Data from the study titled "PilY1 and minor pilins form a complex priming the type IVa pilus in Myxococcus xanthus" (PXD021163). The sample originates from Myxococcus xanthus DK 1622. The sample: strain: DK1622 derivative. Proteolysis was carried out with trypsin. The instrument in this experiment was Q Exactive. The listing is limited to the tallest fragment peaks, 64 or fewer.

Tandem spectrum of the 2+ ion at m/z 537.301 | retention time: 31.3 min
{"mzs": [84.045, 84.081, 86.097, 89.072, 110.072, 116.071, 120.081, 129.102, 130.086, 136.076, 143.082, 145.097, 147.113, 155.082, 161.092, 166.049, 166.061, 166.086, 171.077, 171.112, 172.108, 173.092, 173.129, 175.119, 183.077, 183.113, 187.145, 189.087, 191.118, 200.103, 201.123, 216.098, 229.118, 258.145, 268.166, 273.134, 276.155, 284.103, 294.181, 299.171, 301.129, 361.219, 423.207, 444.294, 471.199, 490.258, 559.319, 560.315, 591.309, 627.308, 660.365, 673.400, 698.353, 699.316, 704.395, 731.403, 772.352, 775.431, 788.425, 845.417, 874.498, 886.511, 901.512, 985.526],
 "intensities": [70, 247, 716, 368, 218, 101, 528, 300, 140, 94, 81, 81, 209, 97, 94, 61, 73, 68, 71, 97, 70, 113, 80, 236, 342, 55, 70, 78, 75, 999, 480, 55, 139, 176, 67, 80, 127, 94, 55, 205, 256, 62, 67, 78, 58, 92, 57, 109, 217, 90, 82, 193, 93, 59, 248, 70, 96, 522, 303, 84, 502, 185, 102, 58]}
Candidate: AQVALTEVSR
Probability correct: 0.99
Next best: n/a
Formula: C45H80N14O16 | Monoisotopic mass: 1072.5877 Da | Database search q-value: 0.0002 | Protein: Phosphoenolpyruvate carboxylase (ppc, Q1D3N4) | Organism: Myxococcus xanthus | Measured neutral mass: 1072.587 Da
Interpreted peaks:
175.119	y1
361.219	y3
490.258	y4
591.309	y5
704.395	y6
775.431	y7
874.498	y8
200.103	b2
299.171	b3
985.526	y9-NH3
183.077	b2-NH3
172.108	a2
84.045	E-H2O immonium
86.097	L/I immonium